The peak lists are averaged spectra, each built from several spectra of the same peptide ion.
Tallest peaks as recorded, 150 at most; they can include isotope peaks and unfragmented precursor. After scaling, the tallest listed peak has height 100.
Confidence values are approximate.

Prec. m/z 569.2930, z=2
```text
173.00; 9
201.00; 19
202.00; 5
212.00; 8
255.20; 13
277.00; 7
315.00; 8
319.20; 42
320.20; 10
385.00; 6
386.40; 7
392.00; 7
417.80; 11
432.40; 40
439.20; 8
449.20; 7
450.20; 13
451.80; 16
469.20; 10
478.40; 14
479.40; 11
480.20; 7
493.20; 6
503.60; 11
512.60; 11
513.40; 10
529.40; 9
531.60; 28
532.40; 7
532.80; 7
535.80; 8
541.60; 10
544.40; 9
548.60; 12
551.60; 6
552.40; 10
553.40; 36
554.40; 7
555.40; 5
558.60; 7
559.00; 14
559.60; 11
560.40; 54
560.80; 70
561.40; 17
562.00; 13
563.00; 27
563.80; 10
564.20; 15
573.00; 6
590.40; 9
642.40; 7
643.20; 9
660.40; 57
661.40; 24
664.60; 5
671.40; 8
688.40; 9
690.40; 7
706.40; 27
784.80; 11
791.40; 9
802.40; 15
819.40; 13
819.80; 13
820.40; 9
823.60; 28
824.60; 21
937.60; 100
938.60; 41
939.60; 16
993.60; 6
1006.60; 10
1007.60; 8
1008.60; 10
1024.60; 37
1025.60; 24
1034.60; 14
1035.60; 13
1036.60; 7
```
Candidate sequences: {"ISNYEVIGDK": "99%"}
PTMs: none | Molecular formula: C50H80N12O18 | Theoretical neutral mass: 1136.5714 Da | Intensity explained: 45% | Stretches of unproven order: G8-K10
Assigned peaks: 319.20 = y3, 432.40 = y4, 478.40 = b4, 531.60 = y5, 532.40 = y5 isotope, 560.40 = precursor-18(2+), 590.40 = b5-17, 642.40 = y6-18, 660.40 = y6, 661.40 = y6 isotope, 688.40 = b6-18, 706.40 = b6, 819.40 = b7, 823.60 = y7, 937.60 = y8, 938.60 = y8 isotope, 1006.60 = y9-18, 1007.60 = y9-18 isotope, 1024.60 = y9, 1025.60 = y9 isotope

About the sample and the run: In terms of species, the sample is from Danio rerio. Ion dissociation was performed by CID. Low-resolution MS/MS; allow 0.5 m/z on fragment masses.